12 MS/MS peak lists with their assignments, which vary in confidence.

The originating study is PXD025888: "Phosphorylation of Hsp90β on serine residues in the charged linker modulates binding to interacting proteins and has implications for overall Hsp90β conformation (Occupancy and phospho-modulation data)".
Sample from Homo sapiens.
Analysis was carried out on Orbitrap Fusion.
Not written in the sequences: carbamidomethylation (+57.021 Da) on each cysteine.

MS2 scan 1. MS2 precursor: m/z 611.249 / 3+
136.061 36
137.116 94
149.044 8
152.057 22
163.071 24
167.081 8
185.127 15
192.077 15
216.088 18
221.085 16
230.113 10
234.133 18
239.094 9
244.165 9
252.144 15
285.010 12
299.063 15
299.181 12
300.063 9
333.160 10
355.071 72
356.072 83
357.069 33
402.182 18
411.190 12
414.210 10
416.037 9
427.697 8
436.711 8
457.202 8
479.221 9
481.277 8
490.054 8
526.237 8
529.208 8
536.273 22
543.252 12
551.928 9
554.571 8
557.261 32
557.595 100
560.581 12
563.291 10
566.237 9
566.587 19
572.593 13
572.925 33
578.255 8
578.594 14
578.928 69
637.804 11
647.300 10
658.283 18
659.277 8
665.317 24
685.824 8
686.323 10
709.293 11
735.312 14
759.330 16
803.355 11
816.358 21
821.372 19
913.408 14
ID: K(+8.01)FDHESS(+79.97)PGTDEDK(+8.01)SG - 0.65; else K(+8.01)FDHES(+79.97)SPGTDEDK(+8.01)SG - 0.35
Too few site-determining ions to place the modification firmly.
Protein's organism: Homo sapiens
Explained peaks for the first candidate:
163.071: y2
299.181: y3
333.160: b5^2
411.190: b7-H3PO4^2
414.210: y4
457.202: y9^2
526.237: y5-NH3
529.208: internal FDHE
536.273: b4
543.252: y5
578.594: precursor-H3PO4^3
647.300: b5-H2O
658.283: y6
659.277: y6 13C
665.317: b5
735.312: b6-NH3
759.330: y7
816.358: y8
821.372: b7-H3PO4
913.408: y9

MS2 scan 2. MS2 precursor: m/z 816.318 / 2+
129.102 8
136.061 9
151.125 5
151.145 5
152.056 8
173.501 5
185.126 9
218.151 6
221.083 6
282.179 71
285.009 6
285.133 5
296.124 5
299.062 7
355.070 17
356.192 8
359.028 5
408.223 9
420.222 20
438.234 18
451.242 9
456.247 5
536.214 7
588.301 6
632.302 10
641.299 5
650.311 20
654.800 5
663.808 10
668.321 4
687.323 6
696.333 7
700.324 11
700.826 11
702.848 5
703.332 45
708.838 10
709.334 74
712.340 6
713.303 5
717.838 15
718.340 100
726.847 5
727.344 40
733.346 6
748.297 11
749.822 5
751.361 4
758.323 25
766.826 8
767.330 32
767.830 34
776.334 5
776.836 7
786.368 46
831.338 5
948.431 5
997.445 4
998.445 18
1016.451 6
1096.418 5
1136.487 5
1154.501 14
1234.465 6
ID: HFR(+10.01)HDT(+79.97)PDSS(+79.97)PR(+10.01) - 0.90; else HFR(+10.01)HDT(+79.97)PDS(+79.97)SPR(+10.01) - 0.05
Too few site-determining ions to place the modification firmly.
Protein's organism: Homo sapiens
Explained peaks for the first candidate:
185.126: y1
282.179: y2
285.133: b2
438.234: y4-H3PO4
451.242: b3
536.214: y4
588.301: b4
650.311: y6-H3PO4
703.332: b5
748.297: y6
767.330: precursor-H3PO4^2
767.830: precursor-H3PO4^2 13C
786.368: b6-H3PO4
831.338: y7-H3PO4
998.445: b8-H3PO4
1096.418: b8

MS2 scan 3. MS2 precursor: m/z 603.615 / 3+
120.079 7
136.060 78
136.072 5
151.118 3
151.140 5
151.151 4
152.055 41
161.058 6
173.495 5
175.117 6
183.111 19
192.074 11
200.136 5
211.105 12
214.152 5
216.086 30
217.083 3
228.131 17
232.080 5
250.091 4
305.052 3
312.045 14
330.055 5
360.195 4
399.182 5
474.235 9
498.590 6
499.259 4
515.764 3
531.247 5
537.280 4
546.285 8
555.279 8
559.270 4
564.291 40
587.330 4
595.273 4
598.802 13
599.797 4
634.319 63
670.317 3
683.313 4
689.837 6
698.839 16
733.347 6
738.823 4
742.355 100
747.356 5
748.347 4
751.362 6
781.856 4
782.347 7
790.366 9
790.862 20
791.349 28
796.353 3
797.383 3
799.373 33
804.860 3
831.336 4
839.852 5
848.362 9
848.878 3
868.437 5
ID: LNSEAS(+79.97)PSREAINGQR - 0.99
Protein's organism: Homo sapiens
Explained peaks:
175.117: y1
200.136: a2
211.105: b2-NH3
217.083: internal SE
228.131: b2
360.195: y3
474.235: y4
515.764: y9^2
555.279: y10-H2O^2
564.291: y10^2
587.330: y5
598.802: y11-H3PO4^2
634.319: y12-H3PO4^2
683.313: y12^2
698.839: y13-H3PO4^2
738.823: y13-H2O^2
742.355: y14-H3PO4^2
782.347: y14-H2O^2
791.349: y14^2
799.373: y15-H3PO4^2
839.852: y15-NH3^2
848.362: y15^2
848.878: y15^2 13C

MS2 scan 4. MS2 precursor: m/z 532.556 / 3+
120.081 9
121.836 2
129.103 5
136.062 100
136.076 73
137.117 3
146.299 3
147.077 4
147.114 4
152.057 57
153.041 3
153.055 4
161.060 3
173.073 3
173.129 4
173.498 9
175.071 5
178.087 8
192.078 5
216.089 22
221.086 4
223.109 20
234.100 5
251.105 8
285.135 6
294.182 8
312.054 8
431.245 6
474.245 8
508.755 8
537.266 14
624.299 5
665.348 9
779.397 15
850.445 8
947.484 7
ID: YSSSGS(+79.97)PANSFHFK - 0.98
Protein's organism: Homo sapiens
Explained peaks:
120.081: imm. F
129.103: y1-H2O
136.076: imm. Y
147.077: internal SS-CO
147.114: y1
175.071: internal SS
223.109: a2
251.105: b2
285.135: internal FH
294.182: y2
431.245: y3
474.245: y8^2
508.755: y9-H3PO4^2
537.266: y10-H3PO4^2
624.299: y12-H3PO4^2
665.348: y5
779.397: y6
947.484: y8

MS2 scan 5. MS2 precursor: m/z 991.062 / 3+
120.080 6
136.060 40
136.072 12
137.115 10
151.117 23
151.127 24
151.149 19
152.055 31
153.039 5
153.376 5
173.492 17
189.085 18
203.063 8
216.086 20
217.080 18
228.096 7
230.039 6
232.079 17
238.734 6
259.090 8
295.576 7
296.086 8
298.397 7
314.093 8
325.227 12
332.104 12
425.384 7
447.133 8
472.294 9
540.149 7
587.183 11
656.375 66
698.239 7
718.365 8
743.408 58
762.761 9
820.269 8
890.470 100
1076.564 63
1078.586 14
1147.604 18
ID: SEDDS(+79.97)AK(+8.01)FDS(+79.97)NEEDSASVFSPSFGLK(+8.01) - 0.90
Protein's organism: Homo sapiens
Explained peaks:
120.080: imm. F
137.115: y1-H2O
189.085: a2
203.063: internal DS
217.080: b2
259.090: internal EE
314.093: b3-H2O
325.227: y3
332.104: b3
447.133: b4
472.294: y4
587.183: b6-H3PO4
656.375: y6
698.239: b12-H3PO4^2
743.408: y7
762.761: b13-H3PO4^2
820.269: b14-H3PO4^2
890.470: y8
1076.564: y10
1147.604: y11

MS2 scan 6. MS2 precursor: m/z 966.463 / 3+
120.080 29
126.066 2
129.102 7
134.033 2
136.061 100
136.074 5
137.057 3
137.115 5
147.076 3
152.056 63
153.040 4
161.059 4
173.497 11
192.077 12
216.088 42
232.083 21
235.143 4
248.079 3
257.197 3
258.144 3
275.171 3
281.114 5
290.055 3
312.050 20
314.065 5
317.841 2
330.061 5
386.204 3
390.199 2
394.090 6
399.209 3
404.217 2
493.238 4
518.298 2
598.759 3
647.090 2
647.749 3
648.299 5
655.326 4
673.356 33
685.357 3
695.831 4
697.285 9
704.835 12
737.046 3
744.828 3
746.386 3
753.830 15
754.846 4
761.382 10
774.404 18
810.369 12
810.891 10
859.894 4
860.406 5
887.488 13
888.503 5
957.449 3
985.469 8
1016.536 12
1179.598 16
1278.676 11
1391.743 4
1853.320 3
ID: KKPEDSPS(+79.97)DDDVLIVYELTPTAEQK - 0.70; else KKPEDS(+79.97)PSDDDVLIVYELTPTAEQK - 0.25
Too few site-determining ions to place the modification firmly.
Protein's organism: Homo sapiens
Explained peaks for the first candidate:
129.102: b2^2
136.074: imm. Y
257.197: b2
258.144: y2-NH3
275.171: y2
386.204: y3-H2O
404.217: y3
598.759: b11-H3PO4^2
647.749: b11^2
648.299: b12-H3PO4^2
673.356: y6
685.357: b6
697.285: b12^2
704.835: b13-H3PO4^2
744.828: b13-H2O^2
753.830: b13^2
761.382: b14-H3PO4^2
774.404: y7
810.369: b14^2
859.894: b15^2
860.406: b15^2 13C
887.488: y8
888.503: y8 13C
1016.536: y9
1179.598: y10
1278.676: y11
1391.743: y12

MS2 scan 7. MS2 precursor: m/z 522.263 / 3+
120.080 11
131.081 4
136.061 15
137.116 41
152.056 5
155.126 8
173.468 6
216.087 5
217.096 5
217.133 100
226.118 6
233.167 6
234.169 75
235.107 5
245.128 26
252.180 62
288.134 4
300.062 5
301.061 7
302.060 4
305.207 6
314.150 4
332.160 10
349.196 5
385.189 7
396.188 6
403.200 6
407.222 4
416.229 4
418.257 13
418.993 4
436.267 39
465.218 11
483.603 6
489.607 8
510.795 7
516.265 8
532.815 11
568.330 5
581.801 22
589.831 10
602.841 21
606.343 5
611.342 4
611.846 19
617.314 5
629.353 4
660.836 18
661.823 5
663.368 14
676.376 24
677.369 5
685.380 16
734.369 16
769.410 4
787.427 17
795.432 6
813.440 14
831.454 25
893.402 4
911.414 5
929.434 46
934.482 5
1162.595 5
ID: PFSAPK(+8.01)PQTS(+79.97)PSPK(+8.01) - 0.80; else PFSAPK(+8.01)PQT(+79.97)SPSPK(+8.01) - 0.15
Too few site-determining ions to place the modification firmly.
Protein's organism: Homo sapiens
Explained peaks for the first candidate:
120.080: imm. F
137.116: y1-H2O
155.126: y1
217.096: internal FS-H2O
217.133: a2
226.118: internal PQ
234.169: y2-H2O
235.107: internal FS
245.128: b2
252.180: y2
305.207: internal APK(+8.01)
314.150: b3-H2O
332.160: b3
385.189: b4-H2O
403.200: b4
416.229: y8-H3PO4^2
418.257: y4-H2O
436.267: y4
465.218: y8^2
489.607: precursor-H3PO4^3
516.265: precursor-H2O^3
532.815: y10-H3PO4^2
568.330: y11-H3PO4^2
581.801: y10^2
606.343: y6-H3PO4
611.846: y12-H3PO4^2
617.314: y11^2
660.836: y12^2
685.380: y13-H3PO4^2
734.369: y13^2
831.454: y8-H3PO4
911.414: y8-H2O
929.434: y8
1162.595: y10

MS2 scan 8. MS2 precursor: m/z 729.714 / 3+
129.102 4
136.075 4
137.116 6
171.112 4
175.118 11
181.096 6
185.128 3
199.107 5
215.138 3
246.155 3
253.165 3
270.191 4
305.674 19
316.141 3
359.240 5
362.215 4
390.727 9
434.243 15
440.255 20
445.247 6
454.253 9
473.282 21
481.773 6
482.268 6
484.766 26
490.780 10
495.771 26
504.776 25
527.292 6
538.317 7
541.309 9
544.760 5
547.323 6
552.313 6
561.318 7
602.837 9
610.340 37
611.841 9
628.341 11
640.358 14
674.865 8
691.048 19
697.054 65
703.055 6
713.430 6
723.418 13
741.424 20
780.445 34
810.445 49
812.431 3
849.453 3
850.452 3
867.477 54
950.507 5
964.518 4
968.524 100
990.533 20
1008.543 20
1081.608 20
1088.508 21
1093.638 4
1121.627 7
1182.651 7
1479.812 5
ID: LREQTLS(+79.97)PTITSGLHNIAR - 0.99
Protein's organism: Homo sapiens
Explained peaks:
171.112: internal GL
175.118: y1
181.096: internal PT-H2O
185.128: internal IA
199.107: internal PT
215.138: internal TL
246.155: y2
253.165: b2-NH3
270.191: b2
305.674: y5^2
359.240: y3
362.215: y6^2
390.727: y7^2
434.243: y8^2
454.253: b8-H3PO4^2
473.282: y4
484.766: y9^2
504.776: b9-H3PO4^2
527.292: b4
541.309: y10^2
544.760: b9-H2O^2
561.318: b10-H3PO4^2
610.340: y5
611.841: b11-H3PO4^2
628.341: b5
640.358: y12^2
674.865: y13-H3PO4^2
697.054: precursor-H3PO4^3
713.430: a6
723.418: y6
741.424: b6
780.445: y7
810.445: b7-H3PO4
850.452: y8-NH3
867.477: y8
950.507: y9-H2O
968.524: y9
1008.543: b9-H3PO4
1081.608: y10
1088.508: b9-H2O
1121.627: b10-H3PO4
1182.651: y11
1479.812: b14-H3PO4

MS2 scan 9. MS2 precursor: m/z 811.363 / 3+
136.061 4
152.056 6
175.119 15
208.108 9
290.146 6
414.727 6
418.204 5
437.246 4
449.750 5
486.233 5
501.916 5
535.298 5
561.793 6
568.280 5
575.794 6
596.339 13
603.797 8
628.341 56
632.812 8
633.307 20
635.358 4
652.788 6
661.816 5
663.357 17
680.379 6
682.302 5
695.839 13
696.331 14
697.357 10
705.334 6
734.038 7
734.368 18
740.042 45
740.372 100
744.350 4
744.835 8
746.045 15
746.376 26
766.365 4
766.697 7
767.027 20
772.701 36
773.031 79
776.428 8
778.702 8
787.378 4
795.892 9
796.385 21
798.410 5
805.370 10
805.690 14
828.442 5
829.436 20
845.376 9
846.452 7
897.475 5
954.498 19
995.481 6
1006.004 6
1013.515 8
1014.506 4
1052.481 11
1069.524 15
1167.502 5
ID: QPGLRQPS(+79.97)PSHDGSLS(+79.97)PLQDR - 0.85; else QPGLRQPS(+79.97)PSHDGS(+79.97)LSPLQDR - 0.10
Too few site-determining ions to place the modification firmly.
Protein's organism: Homo sapiens
Explained peaks for the first candidate:
175.119: y1
208.108: b2-H2O
290.146: y2
418.204: y3
535.298: b5-NH3
603.797: y11-H3PO4^2
628.341: y5
652.788: y11^2
663.357: b6-NH3
680.379: b6
682.302: b12-NH3^2
695.839: y13-H3PO4^2
696.331: y13-H3PO4^2 13C
697.357: y6-H3PO4
744.835: y13^2
778.702: precursor-H3PO4^3
805.370: precursor-H2O^3
805.690: precursor-NH3^3
846.452: b8-H3PO4
897.475: y8-H3PO4
954.498: y9-H3PO4
1052.481: y9
1069.524: y10-H3PO4
1167.502: y10

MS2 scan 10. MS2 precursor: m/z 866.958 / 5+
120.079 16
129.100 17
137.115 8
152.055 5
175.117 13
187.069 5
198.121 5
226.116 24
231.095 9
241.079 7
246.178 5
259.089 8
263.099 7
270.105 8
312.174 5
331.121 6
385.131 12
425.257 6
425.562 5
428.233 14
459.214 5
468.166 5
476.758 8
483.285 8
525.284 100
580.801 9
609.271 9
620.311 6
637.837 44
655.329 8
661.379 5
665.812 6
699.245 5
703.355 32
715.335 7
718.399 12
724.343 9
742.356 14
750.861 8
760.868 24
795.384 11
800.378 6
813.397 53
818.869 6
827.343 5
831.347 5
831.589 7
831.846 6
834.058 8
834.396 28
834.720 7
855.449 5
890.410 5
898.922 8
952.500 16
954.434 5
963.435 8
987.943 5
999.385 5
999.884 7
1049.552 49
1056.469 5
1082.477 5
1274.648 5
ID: GSGEKPVSAPGDDT(+79.97)ES(+79.97)LHS(+79.97)QGEEEFDMPQPPHGHVLHR - 0.98
Protein's organism: Homo sapiens
Explained peaks:
120.079: imm. F
175.117: y1
187.069: internal GE
198.121: internal PQ-CO
226.116: internal PQ
231.095: internal EE-CO
241.079: internal EE-H2O
259.089: internal EE
263.099: internal FD
270.105: internal PGD
312.174: y2
331.121: b4
385.131: internal PGDD
425.257: y3
425.562: y11^3
428.233: y7^2
459.214: b5
476.758: y8^2
525.284: y9^2
580.801: y10-NH3^2
637.837: y11^2
655.329: b7
661.379: y5
703.355: y12^2
718.399: y6
724.343: b8-H2O
742.356: b8
760.868: y13^2
795.384: b9-H2O
813.397: b9
834.396: y14^2
855.449: y7
890.410: y15-NH3^2
898.922: y15^2
952.500: y8
954.434: y16-H2O^2
963.435: y16^2
1049.552: y9
1056.469: y18^2
1082.477: b12
1274.648: y11

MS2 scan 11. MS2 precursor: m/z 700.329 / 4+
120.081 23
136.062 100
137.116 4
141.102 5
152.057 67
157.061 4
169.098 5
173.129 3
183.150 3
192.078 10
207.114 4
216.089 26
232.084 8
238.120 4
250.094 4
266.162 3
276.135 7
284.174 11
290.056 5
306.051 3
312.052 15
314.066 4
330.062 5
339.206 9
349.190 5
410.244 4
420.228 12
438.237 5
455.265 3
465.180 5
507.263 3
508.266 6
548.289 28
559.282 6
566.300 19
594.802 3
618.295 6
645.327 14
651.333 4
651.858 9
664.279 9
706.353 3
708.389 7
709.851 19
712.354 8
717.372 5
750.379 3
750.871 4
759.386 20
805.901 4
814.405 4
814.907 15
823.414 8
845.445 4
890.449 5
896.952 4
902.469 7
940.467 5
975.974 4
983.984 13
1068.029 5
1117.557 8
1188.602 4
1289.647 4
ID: SS(+79.97)PIAQPASSFQVETASQGHSISHHK - 0.80; else S(+79.97)SPIAQPASSFQVETASQGHSISHHK - 0.20
Too few site-determining ions to place the modification firmly.
Protein's organism: Homo sapiens
Explained peaks for the first candidate:
120.081: imm. F
157.061: b2-H3PO4
266.162: y2-H2O
284.174: y2
410.244: internal PIAQ
438.237: b5-H3PO4
465.180: b4
508.266: y4
559.282: y10^2
566.300: b6-H3PO4
594.802: y11^2
618.295: internal PASSFQ
645.327: y12^2
664.279: b6
708.389: y6
709.851: y13^2
712.354: y20^3
750.379: y14-H2O^2
750.871: y14-NH3^2
759.386: y14^2
814.405: y15-H2O^2
814.907: y15-NH3^2
823.414: y15^2
845.445: y7
896.952: y16^2
902.469: y8
940.467: y17^2
983.984: y18^2
1068.029: y20^2
1117.557: y10
1188.602: y11
1289.647: y12

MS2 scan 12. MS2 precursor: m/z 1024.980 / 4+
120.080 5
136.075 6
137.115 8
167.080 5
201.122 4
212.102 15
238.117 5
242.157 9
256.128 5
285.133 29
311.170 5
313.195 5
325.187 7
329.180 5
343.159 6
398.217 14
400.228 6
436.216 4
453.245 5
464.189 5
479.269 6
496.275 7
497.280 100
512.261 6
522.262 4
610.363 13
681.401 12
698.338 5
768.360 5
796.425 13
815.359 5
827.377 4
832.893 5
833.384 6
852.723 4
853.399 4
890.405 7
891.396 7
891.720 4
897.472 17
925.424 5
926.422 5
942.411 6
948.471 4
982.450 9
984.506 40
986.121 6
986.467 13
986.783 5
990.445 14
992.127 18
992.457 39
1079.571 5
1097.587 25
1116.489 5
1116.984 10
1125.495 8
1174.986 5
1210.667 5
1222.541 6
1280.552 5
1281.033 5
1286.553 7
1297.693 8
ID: FHINWEDNTEK(+8.01)LEDAESS(+79.97)NPNLQSLLSTDALPSASK(+8.01) - 0.45; else FHINWEDNTEK(+8.01)LEDAES(+79.97)SNPNLQSLLSTDALPSASK(+8.01) - 0.45; else FHINWEDNTEK(+8.01)LEDAESSNPNLQS(+79.97)LLSTDALPSASK(+8.01) - 0.05
Too few site-determining ions to place the modification firmly.
Protein's organism: Homo sapiens
Explained peaks for the first candidate:
120.080: imm. F
137.115: y1-H2O
201.122: internal SL
212.102: internal NP
238.117: internal PSA-H2O
242.157: y2
256.128: internal PSA
285.133: b2
311.170: internal LQS-H2O
313.195: y3
325.187: internal PNL
329.180: internal LQS
343.159: internal PSAS
398.217: b3
400.228: y4
453.245: internal PNLQ
479.269: y5-H2O
497.280: y5
512.261: b4
610.363: y6
681.401: y7
698.338: b5
768.360: b12^2
796.425: y8
827.377: b6
832.893: b13^2
833.384: b13^2 13C
890.405: b14^2
897.472: y9
942.411: b7
984.506: y10
990.445: b16^2
1079.571: y11-H2O
1097.587: y11
1125.495: b19-H3PO4^2
1210.667: y12
1286.553: b10
1297.693: y13